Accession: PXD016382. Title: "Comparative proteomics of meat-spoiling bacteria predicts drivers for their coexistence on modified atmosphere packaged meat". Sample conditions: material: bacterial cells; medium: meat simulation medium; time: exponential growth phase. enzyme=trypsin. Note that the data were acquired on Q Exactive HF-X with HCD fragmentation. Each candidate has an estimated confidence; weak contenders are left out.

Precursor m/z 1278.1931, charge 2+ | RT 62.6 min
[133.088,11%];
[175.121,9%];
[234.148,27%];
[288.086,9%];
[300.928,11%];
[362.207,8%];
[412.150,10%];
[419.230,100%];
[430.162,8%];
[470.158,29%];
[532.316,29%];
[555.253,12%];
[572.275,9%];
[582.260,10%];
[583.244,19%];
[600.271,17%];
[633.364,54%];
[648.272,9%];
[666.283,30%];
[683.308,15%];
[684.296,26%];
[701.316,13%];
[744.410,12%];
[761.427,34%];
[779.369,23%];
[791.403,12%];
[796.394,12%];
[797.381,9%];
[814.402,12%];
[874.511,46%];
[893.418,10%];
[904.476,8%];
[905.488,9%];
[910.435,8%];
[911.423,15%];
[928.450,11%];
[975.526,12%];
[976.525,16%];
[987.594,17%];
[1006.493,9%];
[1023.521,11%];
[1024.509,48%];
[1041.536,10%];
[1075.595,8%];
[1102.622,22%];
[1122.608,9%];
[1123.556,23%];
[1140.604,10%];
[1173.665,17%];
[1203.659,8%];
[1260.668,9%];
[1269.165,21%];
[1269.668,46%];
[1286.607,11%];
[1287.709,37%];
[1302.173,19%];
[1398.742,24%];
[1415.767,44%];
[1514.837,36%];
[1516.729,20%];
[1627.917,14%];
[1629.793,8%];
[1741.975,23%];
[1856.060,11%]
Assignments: y_2 +SK = 234.148, y_3 +Q = 362.207, y_4 +G = 419.230, y_5 +I = 532.316, y_6 +T = 633.364, y_7 +Q = 761.427, y_8 +L = 874.511, y_9 +I = 987.594, y_10 +D = 1102.622, y_11 +A = 1173.665, y_12 +N = 1287.709, y_13 +Q = 1415.767, y_14 +V = 1514.837, y_15 +L = 1627.917, y_16 +N = 1741.975, b_4 = 430.162, b_6 +GL = 600.271, b_7 +T = 701.316, b_8 +L = 814.402, b_9 +N = 928.450, b_10 +L = 1041.536, b_11 +V = 1140.604, y_13-NH3 = 1398.742, b_4-H2O = 412.150, b_5-NH3 = 470.158, b_6-H2O = 582.260, b_6-NH3 = 583.244, b_7-H2O = 683.308, b_7-NH3 = 684.296, b_8-H2O = 796.394, b_8-NH3 = 797.381, b_9-H2O = 910.435, b_9-NH3 = 911.423, b_10-H2O = 1023.521, b_10-NH3 = 1024.509, a_6 = 572.275, parent-NH3++ = 1269.668, DDG internal = 288.086
Best candidate: QADDGLTLNLVQNADILQTIGQSK
Estimated probability: 0.90
PTMs: none; Chemical formula: C108H183N31O40; Calculated monoisotopic mass: 2554.3239 Da; Bond coverage: 18 of 23; Protein match: Coenzyme A biosynthesis bifunctional protein CoaBC (coaBC, A0ABS7V543); Precursor neutral mass: 2554.372 Da; Stretches of unproven order: Q1-D4, G5-L6, S23-K24